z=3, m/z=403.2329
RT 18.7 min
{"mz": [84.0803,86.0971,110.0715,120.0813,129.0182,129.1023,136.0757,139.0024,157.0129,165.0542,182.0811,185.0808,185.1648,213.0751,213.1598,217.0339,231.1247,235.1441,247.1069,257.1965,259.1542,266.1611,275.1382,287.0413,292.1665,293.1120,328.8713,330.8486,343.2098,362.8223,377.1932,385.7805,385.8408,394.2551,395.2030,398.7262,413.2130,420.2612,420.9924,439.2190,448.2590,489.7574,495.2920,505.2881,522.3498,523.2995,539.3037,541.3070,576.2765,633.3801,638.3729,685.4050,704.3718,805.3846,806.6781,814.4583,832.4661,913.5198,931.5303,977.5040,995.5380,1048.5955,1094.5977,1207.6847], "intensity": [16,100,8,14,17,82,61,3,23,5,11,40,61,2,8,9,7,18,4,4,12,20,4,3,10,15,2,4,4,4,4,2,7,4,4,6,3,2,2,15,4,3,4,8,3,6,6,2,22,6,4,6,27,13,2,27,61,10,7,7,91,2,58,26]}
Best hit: LVYKKHKEY [0.99]
Modified residues: none
Mass error: +0.6 ppm
Explained intensity: 65%
Bonds covered: 7 of 8
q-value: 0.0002
From protein: Transmembrane glycoprotein NMB (GPNMB, Q14956)
Location: 517-525
Measured neutral mass: 1206.677 Da
Order not shown by the fragments: K7-E8
Assigned peaks:
* 84.0803 = imm(K-17)
* 86.0971 = imm(L/I)
* 110.0715 = imm(H)
* 136.0757 = imm(Y)
* 182.0811 = y1
* 185.1648 = a2
* 213.1598 = b2
* 257.1965 = int. KK
* 266.1611 = int. KH
* 292.1665 = int. YK
* 293.1120 = y2-18
* 377.1932 = int. HKE-18
* 394.2551 = int. KKH
* 395.2030 = int. HKE
* 420.2612 = int. YKK
* 439.2190 = y3
* 489.7574 = y7-17^2
* 522.3498 = int. KKHK
* 523.2995 = int. KHKE
* 576.2765 = y4
* 704.3718 = y5
* 814.4583 = y6-18
* 832.4661 = y6
* 995.5380 = y7
* 1094.5977 = y8
* 1207.6847 = precursor

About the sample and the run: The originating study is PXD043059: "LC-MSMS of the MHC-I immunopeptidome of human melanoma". The sample analysed here came from Homo sapiens. Experimental condition: extract: MHC class I immunoprecipitated peptides. No protease digestion was performed before the peptides were measured. Mass spectrometer used: orbitrap.